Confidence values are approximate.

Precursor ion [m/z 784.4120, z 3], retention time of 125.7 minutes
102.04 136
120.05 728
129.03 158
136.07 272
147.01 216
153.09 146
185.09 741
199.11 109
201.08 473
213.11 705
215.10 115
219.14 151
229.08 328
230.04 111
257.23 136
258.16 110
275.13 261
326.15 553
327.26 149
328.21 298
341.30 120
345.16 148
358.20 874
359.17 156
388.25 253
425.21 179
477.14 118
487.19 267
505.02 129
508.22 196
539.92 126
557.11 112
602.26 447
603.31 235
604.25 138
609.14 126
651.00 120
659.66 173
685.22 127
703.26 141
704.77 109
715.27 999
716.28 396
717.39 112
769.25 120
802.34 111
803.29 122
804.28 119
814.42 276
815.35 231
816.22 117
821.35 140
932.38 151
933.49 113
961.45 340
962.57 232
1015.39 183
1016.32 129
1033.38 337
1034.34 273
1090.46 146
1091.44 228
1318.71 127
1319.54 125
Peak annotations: immonium F (120.05), y1-H2O (129.03), immonium Y (136.07), y1 (147.01), a2 (185.09), b2 (213.11), y2 (275.13), b3 (326.15), y6++ (358.20), y3 (388.25), b4 (425.21), y4 (487.19), y5 (602.26), y5 isotope (603.31), y11++ (659.66), y6 (715.27), y6 isotope (716.28), b7 or b13++ (769.25), y7 (814.42), b8 (932.38), b8 isotope (933.49), y8 (961.45), y8 isotope (962.57), b9-H2O (1015.39), b9-H2O isotope (1016.32), b9 (1033.38), b9 isotope (1034.34), y9 (1090.46), y11 (1318.71), y11 isotope (1319.54)
Peptide candidates:
#1 VILVNDDYTPMEFVIDVLQK: 99%
Modifications: none
Chemical formula: C108H171N23O33S
Calculated mass: 2350.2130 Da
Matched intensity: 65%
Bond coverage: 14 of 19
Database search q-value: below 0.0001
Neutral mass: 2350.214 Da
Stretches of unproven order: V1-I2, N5-Y8, P10-M11

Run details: The material is from Salmonella phage SPN3US. The sample: material: cells; medium: M9CA medium with glucose. Protease used: trypsin. Instrument = Orbitrap Fusion Lumos. Low-resolution MS/MS; allow 0.5 m/z on fragment masses.